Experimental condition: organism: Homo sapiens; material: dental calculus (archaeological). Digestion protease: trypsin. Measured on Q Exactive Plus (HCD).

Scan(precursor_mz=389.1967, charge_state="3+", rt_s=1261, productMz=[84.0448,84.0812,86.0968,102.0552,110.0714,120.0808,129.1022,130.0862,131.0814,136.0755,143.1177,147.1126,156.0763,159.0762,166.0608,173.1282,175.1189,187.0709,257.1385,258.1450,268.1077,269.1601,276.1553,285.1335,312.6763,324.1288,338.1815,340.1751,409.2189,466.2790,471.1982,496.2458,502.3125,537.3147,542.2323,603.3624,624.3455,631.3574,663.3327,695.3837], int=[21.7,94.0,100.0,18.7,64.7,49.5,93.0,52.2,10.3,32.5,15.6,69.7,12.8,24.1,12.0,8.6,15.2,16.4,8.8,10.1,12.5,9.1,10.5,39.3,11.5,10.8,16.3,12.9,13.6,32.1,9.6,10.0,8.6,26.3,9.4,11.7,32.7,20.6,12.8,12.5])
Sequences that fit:
1. FHDAASAYRK - secure
Modifications: none; Monoisotopic mass: 1164.5676 Da; Mass error: +0.6 ppm; Matched intensity: 69%; Backbone bonds with an ion: 7 of 9; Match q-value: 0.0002; Neutral mass: 1164.568 Da; Residues the ladder does not order: D3-A4, Y8-R9
Fragment ions:
- 84.0812: immonium K-NH3
- 110.0714: immonium H
- 120.0808: immonium F
- 129.1022: y1-H2O
- 130.0862: y1-NH3
- 131.0814: int(AS-CO)
- 136.0755: immonium Y
- 147.1126: y1
- 159.0762: int(AS)
- 187.0709: int(DA)
- 257.1385: a2
- 269.1601: y4 2+
- 285.1335: b2
- 312.6763: y5 2+
- 324.1288: int(HDA)
- 340.1751: y9 3+
- 466.2790: y3
- 471.1982: b4
- 537.3147: y4
- 542.2323: b5
- 624.3455: y5
- 695.3837: y6